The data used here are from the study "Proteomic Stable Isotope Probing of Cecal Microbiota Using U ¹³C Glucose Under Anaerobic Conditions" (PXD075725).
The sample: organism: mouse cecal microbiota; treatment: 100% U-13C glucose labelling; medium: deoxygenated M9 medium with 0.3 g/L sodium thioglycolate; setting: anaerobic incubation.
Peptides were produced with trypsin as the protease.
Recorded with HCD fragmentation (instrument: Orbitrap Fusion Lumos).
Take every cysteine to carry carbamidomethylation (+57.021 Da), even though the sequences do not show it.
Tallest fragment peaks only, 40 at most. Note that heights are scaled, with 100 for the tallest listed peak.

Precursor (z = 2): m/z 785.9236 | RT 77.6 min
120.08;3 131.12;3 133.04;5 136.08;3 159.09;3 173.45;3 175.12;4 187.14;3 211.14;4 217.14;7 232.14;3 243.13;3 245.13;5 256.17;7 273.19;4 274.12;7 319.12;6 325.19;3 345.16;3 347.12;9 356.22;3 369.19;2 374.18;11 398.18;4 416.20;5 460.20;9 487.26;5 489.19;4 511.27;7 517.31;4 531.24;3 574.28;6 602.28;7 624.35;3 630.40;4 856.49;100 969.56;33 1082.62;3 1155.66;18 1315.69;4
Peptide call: AALCWLPELASLAR [0.99]
Elemental formula: C71H115N19O19S
Precursor mass error: -0.7 ppm
Intensity explained: 67%
Cleavages seen: 7 of 13
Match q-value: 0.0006
Neutral mass: 1569.833 Da
Order not fixed by the main ion series: A1-L3, P7-E8, A10-A13
Annotated peaks:
y1: 175.12
y5: 517.31
y6: 630.40
y8: 856.49
y10: 1155.66
y11: 1315.69
b3: 256.17
b4: 416.20
b5: 602.28
b4-H2O: 398.18
a5: 574.28
internal LP: 211.14
internal EL: 243.13
internal LC: 274.12
internal CW-CO: 319.12
internal ALC: 345.16
internal CW: 347.12
internal LCW: 460.20
internal ALCW: 531.24
imm. C(cam): 133.04
imm. W: 159.09